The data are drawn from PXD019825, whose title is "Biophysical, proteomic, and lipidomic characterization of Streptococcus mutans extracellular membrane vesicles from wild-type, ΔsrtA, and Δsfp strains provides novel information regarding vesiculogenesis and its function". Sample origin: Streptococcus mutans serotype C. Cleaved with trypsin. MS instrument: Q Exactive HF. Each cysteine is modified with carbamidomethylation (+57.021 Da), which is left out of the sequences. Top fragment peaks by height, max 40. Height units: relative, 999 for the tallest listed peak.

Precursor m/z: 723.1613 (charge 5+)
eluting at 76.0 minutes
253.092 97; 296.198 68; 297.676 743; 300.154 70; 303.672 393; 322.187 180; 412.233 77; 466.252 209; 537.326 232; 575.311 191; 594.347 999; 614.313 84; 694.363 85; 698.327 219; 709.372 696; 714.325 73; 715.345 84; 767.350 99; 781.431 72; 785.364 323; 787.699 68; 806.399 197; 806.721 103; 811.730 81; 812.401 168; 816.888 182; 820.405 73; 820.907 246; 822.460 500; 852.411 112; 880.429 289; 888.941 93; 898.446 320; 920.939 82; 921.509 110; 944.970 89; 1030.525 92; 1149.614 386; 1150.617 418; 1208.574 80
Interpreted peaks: y4+ at 537.326, y5+ at 594.347, y5++ at 297.676, y6+ at 709.372, y7+ at 822.460, y14++ at 816.888, y15++ at 852.411, y16++ at 920.939, b3+ at 322.187, b6+ at 698.327, b7+ at 785.364, b8+ at 898.446, b22++ at 1208.574, y16-CH4SO++ at 888.941, b7-H2O+ at 767.350, b8-H2O+ at 880.429, b15-H2O++ at 820.907, internal-HD at 253.092, internal-EGL at 300.154
Peptide matches:
#1 ALHDNFSIKEGLMTTIHAYTGDQM(ox)VLDGPHRK (0.90)
Elemental formula: C157H247N45O49S2
Calculated monoisotopic mass: 3610.7661 Da
Error: +1.1 ppm
Cleavages seen: 12 of 31
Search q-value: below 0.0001
Protein: Glyceraldehyde-3-phosphate dehydrogenase (gapC, Q8DVV3)
Residues: 164-195
Species: Streptococcus mutans
Neutral mass: 3610.770 Da